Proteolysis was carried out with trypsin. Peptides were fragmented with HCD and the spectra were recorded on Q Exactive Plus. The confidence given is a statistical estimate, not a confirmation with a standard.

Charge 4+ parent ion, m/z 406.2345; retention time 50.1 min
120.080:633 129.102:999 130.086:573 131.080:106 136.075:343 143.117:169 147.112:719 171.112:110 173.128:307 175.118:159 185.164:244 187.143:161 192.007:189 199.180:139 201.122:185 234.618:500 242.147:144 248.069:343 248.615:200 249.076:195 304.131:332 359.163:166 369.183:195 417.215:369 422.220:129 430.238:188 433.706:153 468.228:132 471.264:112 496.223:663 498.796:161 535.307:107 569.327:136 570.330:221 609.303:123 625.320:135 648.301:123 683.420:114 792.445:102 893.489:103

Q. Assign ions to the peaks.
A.
y1	147.112
y3^2	187.143
b3	359.163
b4	496.223
b4^2	248.615
b5	609.303
b6^2	369.183
b7^2	433.706
b10^2	625.320
b10^3	417.215
y1-H2O	129.102
y1-NH3	130.086
y8-NH3^2	498.796
a4	468.228

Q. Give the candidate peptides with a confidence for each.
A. SRDHLQEVQRLIK (secure)

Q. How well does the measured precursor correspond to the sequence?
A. With a calculated m/z of 406.2338, the error comes to +1.8 ppm.

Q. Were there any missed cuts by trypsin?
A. 2 missed: after R2 and R10.

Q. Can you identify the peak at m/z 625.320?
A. m/z 625.320 is assigned as b10^2, that is, the first 10 residues (SRDHLQEVQR), charge 2+.

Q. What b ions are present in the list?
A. b3, b4, b5, b6, b7 and b10.